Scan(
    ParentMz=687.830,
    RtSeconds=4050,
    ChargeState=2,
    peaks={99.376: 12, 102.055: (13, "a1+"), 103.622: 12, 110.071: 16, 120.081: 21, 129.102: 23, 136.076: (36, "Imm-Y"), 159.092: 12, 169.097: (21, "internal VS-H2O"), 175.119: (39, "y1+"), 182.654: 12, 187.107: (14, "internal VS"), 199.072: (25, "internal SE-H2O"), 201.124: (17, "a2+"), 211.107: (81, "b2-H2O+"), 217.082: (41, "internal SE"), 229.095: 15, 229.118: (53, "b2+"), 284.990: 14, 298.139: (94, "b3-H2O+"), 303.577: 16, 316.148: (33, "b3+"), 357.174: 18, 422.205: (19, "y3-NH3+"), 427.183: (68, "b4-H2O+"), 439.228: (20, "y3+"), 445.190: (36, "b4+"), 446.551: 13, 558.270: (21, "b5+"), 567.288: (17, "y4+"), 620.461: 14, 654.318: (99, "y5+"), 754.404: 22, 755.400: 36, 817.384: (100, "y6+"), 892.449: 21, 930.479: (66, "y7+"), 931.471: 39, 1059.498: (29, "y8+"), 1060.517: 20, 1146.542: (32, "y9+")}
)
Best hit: [Acetyl]-SVSELYSQYTR
Chance of being right: 99%
Could also be: n/a
PTMs: acetylation on the N-terminus
Chemical formula: C60H91N15O22
Calculated mass: 1373.6463 Da
Source protein: Unconventional myosin-Vb (MYO5B, A0A3Q1MKF2)
Residues: 2-12
Measured neutral mass: 1373.645 Da
Order not shown by the fragments: S1-V2, Y9-T10

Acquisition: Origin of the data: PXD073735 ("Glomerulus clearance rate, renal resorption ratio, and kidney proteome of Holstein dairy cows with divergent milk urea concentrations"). Sample origin: Bos taurus. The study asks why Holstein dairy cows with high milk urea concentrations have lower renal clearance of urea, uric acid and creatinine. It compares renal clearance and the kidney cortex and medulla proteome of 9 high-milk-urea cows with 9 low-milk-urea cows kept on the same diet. enzyme=trypsin. MS instrument: Q Exactive HF.